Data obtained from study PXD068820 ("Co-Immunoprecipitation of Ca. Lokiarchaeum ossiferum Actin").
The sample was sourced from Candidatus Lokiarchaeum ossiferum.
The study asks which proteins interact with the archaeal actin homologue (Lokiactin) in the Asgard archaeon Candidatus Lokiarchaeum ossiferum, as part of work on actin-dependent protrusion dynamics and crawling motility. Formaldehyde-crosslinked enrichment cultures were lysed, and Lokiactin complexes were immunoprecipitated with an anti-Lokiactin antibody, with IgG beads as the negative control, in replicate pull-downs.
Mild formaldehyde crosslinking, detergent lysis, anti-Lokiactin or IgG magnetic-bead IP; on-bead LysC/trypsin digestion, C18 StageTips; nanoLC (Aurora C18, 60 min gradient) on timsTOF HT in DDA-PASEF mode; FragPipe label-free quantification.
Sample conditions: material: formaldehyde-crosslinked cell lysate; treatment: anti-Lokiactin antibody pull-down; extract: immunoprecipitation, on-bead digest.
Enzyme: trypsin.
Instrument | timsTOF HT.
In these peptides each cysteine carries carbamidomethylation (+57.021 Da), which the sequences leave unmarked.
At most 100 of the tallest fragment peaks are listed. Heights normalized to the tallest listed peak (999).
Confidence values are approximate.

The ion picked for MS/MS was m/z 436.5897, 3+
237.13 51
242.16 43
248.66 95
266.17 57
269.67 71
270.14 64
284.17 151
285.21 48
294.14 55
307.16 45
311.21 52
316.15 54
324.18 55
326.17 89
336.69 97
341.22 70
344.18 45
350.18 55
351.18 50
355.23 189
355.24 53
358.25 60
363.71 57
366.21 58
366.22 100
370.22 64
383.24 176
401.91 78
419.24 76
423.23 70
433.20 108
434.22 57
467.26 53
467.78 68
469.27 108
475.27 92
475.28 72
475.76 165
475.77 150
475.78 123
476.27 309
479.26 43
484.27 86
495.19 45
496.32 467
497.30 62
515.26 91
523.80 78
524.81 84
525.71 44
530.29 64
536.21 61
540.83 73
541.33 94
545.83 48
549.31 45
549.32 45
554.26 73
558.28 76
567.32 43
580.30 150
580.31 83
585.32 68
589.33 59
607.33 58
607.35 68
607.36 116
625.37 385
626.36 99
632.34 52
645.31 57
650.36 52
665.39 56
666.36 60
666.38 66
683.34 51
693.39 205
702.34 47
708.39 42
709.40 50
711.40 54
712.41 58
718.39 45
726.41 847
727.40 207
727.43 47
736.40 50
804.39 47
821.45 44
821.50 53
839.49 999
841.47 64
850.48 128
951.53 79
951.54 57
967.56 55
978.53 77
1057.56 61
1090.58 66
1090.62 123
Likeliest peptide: NILQITEIVHK
Confidence: 99%
Runners-up: none
Mods: none | Chemical formula: C59H102N16O17 | Theoretical neutral mass: 1306.7609 Da | Intensity explained: 44% | Bonds covered: 8 of 10 | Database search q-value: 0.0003 | From protein: glycine dehydrogenase (aminomethyl-transferring) (NEF87_002433, A0ABY6HRK8) | Protein's organism: Candidatus Lokiarchaeum | Neutral mass: 1306.747 Da | Residues whose order the peaks leave open: N1-I2, H10-K11
Peaks accounted for: 284.17 is y(2); 383.24 is y(3); 496.32 is y(4); 248.66 is y(4)^2; 625.37 is y(5); 726.41 is y(6); 363.71 is y(6)^2; 839.49 is y(7); 967.56 is y(8); 484.27 is y(8)^2; 540.83 is y(9)^2; 341.22 is b(3); 469.27 is b(4); 366.21 is y(3)-NH3; 607.36 is y(5)-H2O; 709.40 is y(6)-NH3; 821.50 is y(7)-H2O; 475.28 is y(8)-H2O^2; 475.77 is y(8)-NH3^2; 665.39 is b(6)-H2O; 666.38 is b(6)-NH3; 237.13 is int(VH); 326.17 is int(ITE-H2O); 344.18 is int(ITE); 479.26 is int(EIVH); 541.33 is y(9)^2+i